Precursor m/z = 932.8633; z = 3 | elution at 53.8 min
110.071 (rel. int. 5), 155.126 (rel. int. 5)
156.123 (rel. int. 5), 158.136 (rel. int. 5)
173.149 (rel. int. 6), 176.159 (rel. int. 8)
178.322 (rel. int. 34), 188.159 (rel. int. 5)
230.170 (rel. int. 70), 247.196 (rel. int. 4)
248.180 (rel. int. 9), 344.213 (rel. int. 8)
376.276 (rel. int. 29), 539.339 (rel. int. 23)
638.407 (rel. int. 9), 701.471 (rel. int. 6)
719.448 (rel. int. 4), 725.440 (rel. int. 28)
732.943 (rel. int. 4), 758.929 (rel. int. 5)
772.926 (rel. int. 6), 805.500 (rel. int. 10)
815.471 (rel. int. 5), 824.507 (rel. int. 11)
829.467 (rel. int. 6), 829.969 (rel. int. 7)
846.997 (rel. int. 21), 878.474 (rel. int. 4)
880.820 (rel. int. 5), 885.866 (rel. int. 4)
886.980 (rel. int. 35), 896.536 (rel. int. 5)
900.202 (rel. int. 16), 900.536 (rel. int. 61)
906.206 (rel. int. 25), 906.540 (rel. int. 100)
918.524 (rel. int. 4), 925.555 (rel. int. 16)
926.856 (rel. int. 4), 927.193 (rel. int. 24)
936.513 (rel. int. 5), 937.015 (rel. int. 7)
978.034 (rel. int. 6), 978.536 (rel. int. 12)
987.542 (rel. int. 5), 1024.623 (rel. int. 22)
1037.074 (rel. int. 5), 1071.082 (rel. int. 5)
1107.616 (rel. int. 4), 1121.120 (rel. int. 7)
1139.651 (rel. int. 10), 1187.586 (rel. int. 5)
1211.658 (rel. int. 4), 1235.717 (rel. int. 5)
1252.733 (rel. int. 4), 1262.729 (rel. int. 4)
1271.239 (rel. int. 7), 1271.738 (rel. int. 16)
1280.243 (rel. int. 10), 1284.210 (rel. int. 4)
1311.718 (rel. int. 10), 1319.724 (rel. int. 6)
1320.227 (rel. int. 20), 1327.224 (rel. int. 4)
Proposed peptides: {"(tmt)-NK(tmt)Y(ph)GGEK(tmt)IDVTVSVYK(tmt)": 0.99}
Modified residues: a TMT 6/10/11-plex tag on the N-terminus, a TMT 6/10/11-plex tag on K2, phosphorylation on Y3, a TMT 6/10/11-plex tag on K7 and a TMT 6/10/11-plex tag on K16
Molecular formula: C113[13C]16H211N24[15N]4O37P
Calculated monoisotopic mass: 2795.5646 Da
Matched intensity: 48%
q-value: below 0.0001
Observed mass: 2795.568 Da
Residues whose order the peaks leave open: Y3-E6
Annotation:
376.276 → y1 +K(tmt)
539.339 → y2 +Y
638.407 → y3 +V
725.440 → y4 +S
824.507 → y5 +V
925.555 → y6 +T
1024.623 → y7 +V
1139.651 → y8 +D
1252.733 → y9 +I
805.500 → y10^2 +K(tmt)
344.213 → b1 +(tmt)-N
701.471 → b2 +K(tmt)
1187.586 → b6
772.926 → b7^2 +K(tmt)
829.467 → b8^2 +I
886.980 → b9^2 +D
936.513 → b10^2 +V
1235.717 → y9-NH3
918.524 → y13-NH3^2
878.474 → b9-NH3^2
978.034 → b11-H2O^2
1071.082 → b13-H2O^2
900.202 → prec-H3PO4^3
926.856 → prec-H2O^3
927.193 → prec-NH3^3
230.170 → intact tag
829.969 → b8^2 M+1
937.015 → b10^2 M+1
978.536 → b11-H2O^2 M+1

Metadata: Sample: Mus musculus. Experimental condition: strain: C57BL/6J; material: quadriceps muscle; extract: TiO2 phosphopeptide enrichment (acetyl-lysine flow-through); sex: female; mixed groups: young, aged, aged + Corylin, pooled reference. The proteins were cleaved with trypsin. What were the spectra measured on? Orbitrap Fusion Lumos.